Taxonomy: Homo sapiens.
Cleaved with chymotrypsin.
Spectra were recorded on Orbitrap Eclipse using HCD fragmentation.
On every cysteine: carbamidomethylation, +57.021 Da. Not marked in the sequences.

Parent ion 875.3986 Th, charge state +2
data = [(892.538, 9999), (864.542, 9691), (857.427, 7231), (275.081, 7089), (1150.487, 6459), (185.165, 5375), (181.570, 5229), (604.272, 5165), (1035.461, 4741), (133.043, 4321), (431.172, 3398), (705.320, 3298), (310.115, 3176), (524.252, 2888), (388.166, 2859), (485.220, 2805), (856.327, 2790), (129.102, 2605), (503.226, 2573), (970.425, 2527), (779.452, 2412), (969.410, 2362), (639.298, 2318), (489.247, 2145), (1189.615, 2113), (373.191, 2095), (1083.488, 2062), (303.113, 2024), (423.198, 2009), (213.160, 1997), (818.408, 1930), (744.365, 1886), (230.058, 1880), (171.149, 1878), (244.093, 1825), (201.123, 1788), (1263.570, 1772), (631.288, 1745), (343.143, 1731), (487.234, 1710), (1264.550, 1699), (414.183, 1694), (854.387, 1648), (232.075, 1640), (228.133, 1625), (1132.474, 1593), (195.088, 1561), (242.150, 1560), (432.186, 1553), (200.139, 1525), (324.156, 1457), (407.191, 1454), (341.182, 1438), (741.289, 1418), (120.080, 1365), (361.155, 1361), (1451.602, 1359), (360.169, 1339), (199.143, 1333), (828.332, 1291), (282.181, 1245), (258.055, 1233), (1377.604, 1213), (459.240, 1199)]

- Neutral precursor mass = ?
  Computed: 1748.783 Da. Method: (m/z − 1.00728) × 2.

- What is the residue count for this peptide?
  The peptide has 15 residues.

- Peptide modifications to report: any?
  The answer is yes: deamidation on N11.

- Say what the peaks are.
  y4 (489.247), y5 +N[+0.9840] (604.272), y6 +T (705.320), y7 +L (818.408), y9 +GC (1035.461), y10 +D (1150.487), y11 +I (1263.570), y12 +N (1377.604), b2 +LV (213.160), b3 +C (373.191), b4 +N (487.234), y10-H2O (1132.474), a2 (185.165), a4 (459.240), N[+0.9840]GH internal (310.115), CNI internal (388.166), N[+0.9840]GHI internal (423.198), immonium C(cam) (133.043)

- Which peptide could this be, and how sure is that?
  LVCNIDGCLTN[+0.9840]GHIY
How sure: 0.99

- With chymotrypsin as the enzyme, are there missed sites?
  missed=2; after L1 and L9.

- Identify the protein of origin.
  N-acylneuraminate cytidylyltransferase (CMAS, Q8NFW8), residues 278 to 292.

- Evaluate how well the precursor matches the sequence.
  The mass error is -2.0 ppm, as the calculated m/z is 875.4004.

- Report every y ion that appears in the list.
  y4, y5, y6, y7, y9, y10, y11 and y12.